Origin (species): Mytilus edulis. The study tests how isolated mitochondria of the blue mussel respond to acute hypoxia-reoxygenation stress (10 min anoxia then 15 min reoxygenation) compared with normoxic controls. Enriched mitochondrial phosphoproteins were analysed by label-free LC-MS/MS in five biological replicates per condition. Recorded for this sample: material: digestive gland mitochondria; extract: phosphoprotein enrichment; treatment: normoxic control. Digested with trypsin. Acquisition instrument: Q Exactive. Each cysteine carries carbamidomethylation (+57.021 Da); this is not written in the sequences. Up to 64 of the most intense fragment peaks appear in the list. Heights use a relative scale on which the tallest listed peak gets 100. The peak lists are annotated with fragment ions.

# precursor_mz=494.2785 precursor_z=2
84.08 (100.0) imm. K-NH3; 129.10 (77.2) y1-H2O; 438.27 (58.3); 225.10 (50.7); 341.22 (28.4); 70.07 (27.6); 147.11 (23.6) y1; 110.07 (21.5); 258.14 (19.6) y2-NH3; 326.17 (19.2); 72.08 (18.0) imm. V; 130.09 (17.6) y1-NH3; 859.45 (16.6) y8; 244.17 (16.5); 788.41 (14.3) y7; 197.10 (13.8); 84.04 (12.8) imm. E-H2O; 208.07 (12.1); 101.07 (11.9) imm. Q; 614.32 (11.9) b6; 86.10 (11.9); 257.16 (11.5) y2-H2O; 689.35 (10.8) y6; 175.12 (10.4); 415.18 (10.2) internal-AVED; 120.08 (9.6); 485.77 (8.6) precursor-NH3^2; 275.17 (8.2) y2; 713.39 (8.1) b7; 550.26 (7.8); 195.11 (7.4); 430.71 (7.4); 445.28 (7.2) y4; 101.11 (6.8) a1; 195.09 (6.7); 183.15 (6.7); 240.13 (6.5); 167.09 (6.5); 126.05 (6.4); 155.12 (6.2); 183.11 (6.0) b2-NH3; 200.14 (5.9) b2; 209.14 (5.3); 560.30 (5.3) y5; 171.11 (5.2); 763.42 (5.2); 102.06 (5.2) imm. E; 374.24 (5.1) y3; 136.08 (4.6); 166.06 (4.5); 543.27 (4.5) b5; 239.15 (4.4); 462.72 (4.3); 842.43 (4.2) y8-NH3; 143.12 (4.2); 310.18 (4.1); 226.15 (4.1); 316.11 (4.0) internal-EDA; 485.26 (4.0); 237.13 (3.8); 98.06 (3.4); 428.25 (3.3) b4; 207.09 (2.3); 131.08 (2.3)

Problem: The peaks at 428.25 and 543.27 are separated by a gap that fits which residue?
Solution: Spacing 115.02 -> aspartate (D), residue mass 115.03.

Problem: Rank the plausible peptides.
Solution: KAVEDAVQK
Reliability: 99%

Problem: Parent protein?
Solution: Hydroxysteroid dehydrogenase-like protein 2 (MEDL_53305, A0A8S3U654), residues 83 to 91.

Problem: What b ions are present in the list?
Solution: b2, b4, b5, b6 and b7.

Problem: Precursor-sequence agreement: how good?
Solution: m/z (calc) = 494.2771; error = +2.8 ppm.